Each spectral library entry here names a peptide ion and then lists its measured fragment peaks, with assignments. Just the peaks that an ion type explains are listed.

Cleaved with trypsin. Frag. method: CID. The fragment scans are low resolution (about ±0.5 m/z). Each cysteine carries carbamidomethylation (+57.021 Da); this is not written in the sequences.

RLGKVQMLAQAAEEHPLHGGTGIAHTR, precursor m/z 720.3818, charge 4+
842.1 | 1.00 <y16 2+>; 809.0 | 0.81 <y23 3+>; 877.6 | 0.65 <y17 2+>; 709.1 | 0.55 <b20 3+>; 699.1 | 0.52 <b13 2+>; 977.3 | 0.45 <y19 2+>
941.8 | 0.44 <y18 2+>; 813.5 | 0.38 <b7>; 682.4 | 0.38 <b6>; 806.7 | 0.37 <y15 2+>; 677.4 | 0.32 <y13 2+>; 599.1 | 0.30 <b11 2+>
455.4 | 0.30 <b4>
Chance of being right: 0.90